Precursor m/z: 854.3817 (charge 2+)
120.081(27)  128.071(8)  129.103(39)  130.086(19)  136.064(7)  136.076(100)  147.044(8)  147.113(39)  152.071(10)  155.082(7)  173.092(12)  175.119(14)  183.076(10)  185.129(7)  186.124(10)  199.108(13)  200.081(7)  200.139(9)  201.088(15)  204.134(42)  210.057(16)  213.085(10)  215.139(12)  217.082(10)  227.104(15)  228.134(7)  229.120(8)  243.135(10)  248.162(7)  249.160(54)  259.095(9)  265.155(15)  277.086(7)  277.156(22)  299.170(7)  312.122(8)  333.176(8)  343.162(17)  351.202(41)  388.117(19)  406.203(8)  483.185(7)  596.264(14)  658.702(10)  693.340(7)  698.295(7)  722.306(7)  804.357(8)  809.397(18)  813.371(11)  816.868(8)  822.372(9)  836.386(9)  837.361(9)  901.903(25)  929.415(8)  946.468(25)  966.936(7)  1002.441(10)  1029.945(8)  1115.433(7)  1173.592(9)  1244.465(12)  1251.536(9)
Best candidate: EEM(+15.99)ENIHSEEIFGK (0.99)
Chemical formula: C72H110N18O28S
Calculated mass: 1706.7458 Da
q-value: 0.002
Protein match: ELKS/RAB6-interacting/CAST family member 2 (CELE_F20C5.6, G5EFF2)
Species: Caenorhabditis elegans
Order not fixed by the main ion series: M3-E4, N5-I6, S8-E9
Annotation: [(120.081, "imm(F)"), (129.103, "y1-H2O"), (130.086, "y1-NH3"), (147.113, "y1"), (186.124, "y2-H2O"), (204.134, "y2"), (259.095, "b2"), (351.202, "y3"), (388.117, "b3-H2O"), (483.185, "int(HSEE)"), (698.295, "b6-CH4SO"), (809.397, "y7"), (946.468, "y8"), (1115.433, "b9"), (1173.592, "y10"), (1244.465, "b10")]

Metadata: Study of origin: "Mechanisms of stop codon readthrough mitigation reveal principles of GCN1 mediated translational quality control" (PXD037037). Species in the dataset: Caenorhabditis elegans and Homo sapiens. The proteins underwent trypsin digestion. Setup: Q Exactive HF, HCD.